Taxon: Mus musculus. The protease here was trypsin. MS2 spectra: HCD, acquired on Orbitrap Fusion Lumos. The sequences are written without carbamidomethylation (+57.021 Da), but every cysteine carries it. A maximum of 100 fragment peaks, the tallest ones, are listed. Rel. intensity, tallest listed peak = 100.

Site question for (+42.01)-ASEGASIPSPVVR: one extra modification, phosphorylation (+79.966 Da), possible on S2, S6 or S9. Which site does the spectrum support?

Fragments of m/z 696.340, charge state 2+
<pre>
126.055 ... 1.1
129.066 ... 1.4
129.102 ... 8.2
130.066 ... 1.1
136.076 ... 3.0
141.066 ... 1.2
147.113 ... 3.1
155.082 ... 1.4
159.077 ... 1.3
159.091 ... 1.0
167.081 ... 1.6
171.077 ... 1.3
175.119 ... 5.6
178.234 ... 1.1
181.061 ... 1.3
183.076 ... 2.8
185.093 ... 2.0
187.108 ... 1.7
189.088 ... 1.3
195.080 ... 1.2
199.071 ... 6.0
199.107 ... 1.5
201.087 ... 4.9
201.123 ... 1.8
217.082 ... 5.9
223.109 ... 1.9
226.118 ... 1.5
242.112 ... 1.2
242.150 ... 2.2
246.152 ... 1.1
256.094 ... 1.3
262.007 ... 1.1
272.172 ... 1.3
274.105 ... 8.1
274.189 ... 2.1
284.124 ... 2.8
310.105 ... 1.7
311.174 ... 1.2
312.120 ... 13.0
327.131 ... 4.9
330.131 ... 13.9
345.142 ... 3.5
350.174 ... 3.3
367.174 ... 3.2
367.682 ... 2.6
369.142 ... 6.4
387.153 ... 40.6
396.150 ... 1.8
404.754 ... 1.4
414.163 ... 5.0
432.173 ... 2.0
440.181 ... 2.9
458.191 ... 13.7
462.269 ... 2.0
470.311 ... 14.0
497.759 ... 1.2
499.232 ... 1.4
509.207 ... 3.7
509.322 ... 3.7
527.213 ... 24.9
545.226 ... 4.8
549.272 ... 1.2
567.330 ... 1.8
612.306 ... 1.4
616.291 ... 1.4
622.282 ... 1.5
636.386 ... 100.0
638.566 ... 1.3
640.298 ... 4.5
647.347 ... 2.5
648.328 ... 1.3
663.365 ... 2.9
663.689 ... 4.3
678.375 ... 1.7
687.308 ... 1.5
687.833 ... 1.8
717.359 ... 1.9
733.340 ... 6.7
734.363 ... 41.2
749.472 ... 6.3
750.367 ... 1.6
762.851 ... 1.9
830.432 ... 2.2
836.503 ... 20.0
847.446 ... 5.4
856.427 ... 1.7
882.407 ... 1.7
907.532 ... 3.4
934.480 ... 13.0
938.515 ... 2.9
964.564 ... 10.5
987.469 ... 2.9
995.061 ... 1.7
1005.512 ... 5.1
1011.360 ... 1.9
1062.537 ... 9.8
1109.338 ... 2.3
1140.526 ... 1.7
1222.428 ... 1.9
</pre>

The observation of b6 at 545.226, y6 at 734.363 and y7 at 847.446 is consistent with S9 and inconsistent with S6. The assignment to S9 agrees with b3 at 330.131, b4 at 387.153 and y6 at 734.363, while the assignment to S2 does not. The location is S9: (+42.01)-ASEGASIPS(+79.97)PVVR.

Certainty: almost certain, 99%
Annotation: 129.066 [int GA]; 141.066 [int AS-H2O]; 159.077 [int AS]; 175.119 [y1]; 183.076 [b2-H2O]; 189.088 [int SE-CO]; 199.071 [int SE-H2O]; 201.087 [b2]; 201.123 [int SI]; 217.082 [int SE]; 256.094 [int SEG-H2O]; 274.105 [int SEG]; 274.189 [y2]; 312.120 [b3-H2O]; 330.131 [b3]; 345.142 [int SEGA]; 367.682 [y6^2]; 369.142 [b4-H2O]; 387.153 [b4]; 440.181 [b5-H2O]; 458.191 [b5]; 470.311 [y4]; 527.213 [b6-H2O]; 545.226 [b6]; 636.386 [y6-H3PO4]; 640.298 [b7-H2O]; 647.347 [parent-H3PO4^2]; 734.363 [y6]; 749.472 [y7-H3PO4]; 836.503 [y8-H3PO4]; 847.446 [y7]; 907.532 [y9-H3PO4]; 934.480 [y8]; 964.564 [y10-H3PO4]; 1005.512 [y9]; 1062.537 [y10]